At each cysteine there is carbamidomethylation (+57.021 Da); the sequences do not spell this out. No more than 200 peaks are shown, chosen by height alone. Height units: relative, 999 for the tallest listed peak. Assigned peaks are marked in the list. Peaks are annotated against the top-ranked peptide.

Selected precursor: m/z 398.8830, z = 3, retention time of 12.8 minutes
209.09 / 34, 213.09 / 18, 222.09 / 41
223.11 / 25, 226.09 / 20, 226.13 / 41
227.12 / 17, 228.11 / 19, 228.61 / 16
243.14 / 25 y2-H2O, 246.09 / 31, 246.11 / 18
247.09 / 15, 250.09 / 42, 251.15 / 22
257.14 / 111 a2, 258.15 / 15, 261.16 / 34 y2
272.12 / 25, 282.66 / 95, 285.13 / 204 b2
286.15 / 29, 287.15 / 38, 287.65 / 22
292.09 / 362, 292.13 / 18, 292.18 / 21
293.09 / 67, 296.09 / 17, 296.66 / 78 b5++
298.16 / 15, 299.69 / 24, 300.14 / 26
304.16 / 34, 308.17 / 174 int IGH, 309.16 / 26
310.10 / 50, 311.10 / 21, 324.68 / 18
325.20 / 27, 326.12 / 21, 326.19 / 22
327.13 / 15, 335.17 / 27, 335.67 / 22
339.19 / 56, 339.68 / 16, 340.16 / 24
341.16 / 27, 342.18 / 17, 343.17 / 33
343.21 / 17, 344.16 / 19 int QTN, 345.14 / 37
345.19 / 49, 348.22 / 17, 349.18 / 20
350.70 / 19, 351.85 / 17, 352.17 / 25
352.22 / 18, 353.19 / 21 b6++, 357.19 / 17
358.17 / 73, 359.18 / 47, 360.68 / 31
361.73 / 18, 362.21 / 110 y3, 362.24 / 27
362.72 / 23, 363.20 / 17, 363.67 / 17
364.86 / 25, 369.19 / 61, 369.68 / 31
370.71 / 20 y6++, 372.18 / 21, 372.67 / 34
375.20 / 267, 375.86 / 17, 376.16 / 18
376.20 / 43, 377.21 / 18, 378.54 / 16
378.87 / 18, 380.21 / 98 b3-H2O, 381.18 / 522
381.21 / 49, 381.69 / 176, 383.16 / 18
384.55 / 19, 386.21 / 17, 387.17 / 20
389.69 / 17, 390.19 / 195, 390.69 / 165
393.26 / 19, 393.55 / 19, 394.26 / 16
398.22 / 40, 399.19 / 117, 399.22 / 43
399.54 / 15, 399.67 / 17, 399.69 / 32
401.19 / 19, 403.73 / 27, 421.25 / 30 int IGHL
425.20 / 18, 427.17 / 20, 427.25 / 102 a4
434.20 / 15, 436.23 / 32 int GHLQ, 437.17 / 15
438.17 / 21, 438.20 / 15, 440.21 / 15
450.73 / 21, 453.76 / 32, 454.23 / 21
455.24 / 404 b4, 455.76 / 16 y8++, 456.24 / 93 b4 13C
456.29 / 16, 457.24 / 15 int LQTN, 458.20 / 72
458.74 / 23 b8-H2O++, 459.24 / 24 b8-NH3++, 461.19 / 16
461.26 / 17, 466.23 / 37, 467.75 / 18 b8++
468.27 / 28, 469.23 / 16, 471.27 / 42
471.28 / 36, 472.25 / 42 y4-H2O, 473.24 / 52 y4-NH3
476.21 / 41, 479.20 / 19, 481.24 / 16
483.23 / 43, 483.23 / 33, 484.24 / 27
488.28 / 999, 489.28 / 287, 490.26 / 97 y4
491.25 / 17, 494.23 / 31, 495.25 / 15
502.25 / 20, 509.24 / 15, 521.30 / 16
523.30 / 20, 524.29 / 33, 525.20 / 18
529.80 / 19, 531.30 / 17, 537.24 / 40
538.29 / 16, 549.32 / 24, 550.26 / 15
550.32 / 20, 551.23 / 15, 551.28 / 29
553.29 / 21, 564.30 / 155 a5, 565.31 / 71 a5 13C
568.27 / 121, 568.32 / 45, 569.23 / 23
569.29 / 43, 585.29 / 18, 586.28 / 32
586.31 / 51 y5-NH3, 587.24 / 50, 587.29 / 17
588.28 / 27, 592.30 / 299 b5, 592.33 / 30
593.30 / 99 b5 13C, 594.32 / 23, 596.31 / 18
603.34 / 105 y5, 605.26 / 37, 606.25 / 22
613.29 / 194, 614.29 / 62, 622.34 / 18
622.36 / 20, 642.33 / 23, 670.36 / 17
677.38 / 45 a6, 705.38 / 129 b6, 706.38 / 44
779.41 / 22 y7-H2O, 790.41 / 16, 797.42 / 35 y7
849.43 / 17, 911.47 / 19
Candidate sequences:
1. HFIGHLQTNK (0.99)
Modifications: none | Molecular formula: C54H83N17O14 | Theoretical neutral mass: 1193.6305 Da | Precursor mass error: -2.8 ppm | Matched intensity: 28% | Observed mass: 1193.627 Da | Stretches of unproven order: H1-F2, N9-K10

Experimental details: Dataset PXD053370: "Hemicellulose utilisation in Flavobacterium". The sample is from Flavobacterium sp. F52. Whole-cell proteomics of Flavobacterium strains grown on xyloglucan versus glucose as sole carbon source to identify the machinery for xyloglucan utilisation. Triplicate cultures were compared by label-free quantification, revealing an induced polysaccharide utilisation locus (XyGUL). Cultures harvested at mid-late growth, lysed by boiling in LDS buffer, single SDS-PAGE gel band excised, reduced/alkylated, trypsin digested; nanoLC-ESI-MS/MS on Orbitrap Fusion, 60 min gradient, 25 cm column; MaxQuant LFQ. Conditions of this sample: strain: DSM2064 (UW101); material: whole cells; medium: minimal A medium with xyloglucan. Enzyme used for proteolysis: trypsin. Instrument of acquisition: Orbitrap Fusion.